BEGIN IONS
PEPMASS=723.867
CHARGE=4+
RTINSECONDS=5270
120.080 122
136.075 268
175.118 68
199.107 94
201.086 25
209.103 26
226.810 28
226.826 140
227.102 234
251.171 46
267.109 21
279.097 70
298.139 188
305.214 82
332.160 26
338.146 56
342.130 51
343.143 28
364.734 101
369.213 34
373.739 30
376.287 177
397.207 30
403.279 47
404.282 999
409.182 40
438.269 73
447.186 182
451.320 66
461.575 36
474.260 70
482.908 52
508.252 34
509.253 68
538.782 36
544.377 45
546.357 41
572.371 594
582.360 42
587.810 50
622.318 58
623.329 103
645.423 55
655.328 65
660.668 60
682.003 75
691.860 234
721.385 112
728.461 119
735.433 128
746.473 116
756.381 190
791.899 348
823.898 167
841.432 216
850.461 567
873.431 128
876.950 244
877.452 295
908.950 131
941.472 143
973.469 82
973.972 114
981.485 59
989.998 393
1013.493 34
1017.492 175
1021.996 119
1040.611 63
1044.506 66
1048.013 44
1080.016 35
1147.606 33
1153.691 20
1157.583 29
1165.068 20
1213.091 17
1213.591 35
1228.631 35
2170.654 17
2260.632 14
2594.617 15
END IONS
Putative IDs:
  (+304.21)-VPAYDPEAVAEHAIGMMM(+15.99)TLNRR (prob. 35%)
  (+304.21)-VPAYDPEAVAEHAIGMM(+15.99)MTLNRR (prob. 30%)
  (+304.21)-VPAYDPEAVAEHAIGM(+15.99)MMTLNRR (prob. 30%)
Positional isomers that this scan does not fully resolve.
Identified fragments for the leading candidate: 136.08: immonium Y | 175.12: y1 | 298.14: PEA internal | 305.21: cleaved tag | 332.16: PAY internal | 338.15: AEH internal | 342.13: DPE internal | 376.29: a1 | 397.21: PEAV internal | 404.28: b1 | 409.18: AEHA internal | 447.19: PAYD internal | 482.91: y12³⁺ | 544.38: a3 | 572.37: b3 | 623.33: y11-CH4SO²⁺ | 655.33: y11²⁺ | 735.43: b4 | 791.90: y14-CH4SO²⁺ | 823.90: y14²⁺ | 841.43: y15-CH4SO²⁺ | 850.46: b5 | 873.43: y15²⁺ | 876.95: y16-CH4SO²⁺ | 877.45: y16-CH4SO²⁺ isotope | 908.95: y16²⁺ | 941.47: y17-CH4SO²⁺ | 973.47: y17²⁺ | 973.97: y17²⁺ isotope | 990.00: y18-CH4SO²⁺ | 1013.49: y18-NH3²⁺ | 1022.00: y18²⁺

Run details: The proteins had been digested by trypsin. What were the spectra measured on? Orbitrap Fusion Lumos.